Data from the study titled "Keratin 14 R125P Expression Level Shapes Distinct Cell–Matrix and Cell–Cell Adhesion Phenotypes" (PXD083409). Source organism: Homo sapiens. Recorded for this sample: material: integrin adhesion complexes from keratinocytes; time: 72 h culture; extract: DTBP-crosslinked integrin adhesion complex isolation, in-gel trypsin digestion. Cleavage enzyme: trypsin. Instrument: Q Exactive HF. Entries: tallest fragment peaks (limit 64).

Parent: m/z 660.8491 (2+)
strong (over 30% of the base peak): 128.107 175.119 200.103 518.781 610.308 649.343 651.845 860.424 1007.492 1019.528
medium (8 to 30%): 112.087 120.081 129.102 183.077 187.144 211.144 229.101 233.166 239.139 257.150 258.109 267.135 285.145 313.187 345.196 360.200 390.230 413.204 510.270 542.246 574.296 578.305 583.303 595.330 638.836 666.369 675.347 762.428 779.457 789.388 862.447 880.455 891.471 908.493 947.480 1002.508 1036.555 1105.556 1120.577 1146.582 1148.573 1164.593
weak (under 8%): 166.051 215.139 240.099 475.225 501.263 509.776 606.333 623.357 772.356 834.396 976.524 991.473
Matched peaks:
ion	m/z
Imm-R-NH3	112.087
a1	128.107
y1	175.119
internal-EQ-H2O	240.099
a2	257.150
internal-EQ	258.109
b2-H2O	267.135
b2	285.145
y6²⁺	390.230
b3	413.204
y8-H2O²⁺	509.776
y8-NH3²⁺	510.270
y8²⁺	518.781
b4	542.246
y9-H2O²⁺	574.296
y4-NH3	578.305
y9²⁺	583.303
y4	595.330
y5-NH3	649.343
precursor-H2O²⁺	651.845
y5	666.369
y6-NH3	762.428
y6	779.457
y7-NH3	891.471
y7	908.493
y8-NH3	1019.528
y8	1036.555
b9	1146.582
y9-NH3	1148.573
Leading candidate: (+42.01)-LEQEIATYRR
Conf.: fairly confident
PTMs: acetylation on the N-terminus; Monoisotopic mass: 1319.6834 Da; Intensity explained: 56%; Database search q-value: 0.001; Measured neutral mass: 1319.684 Da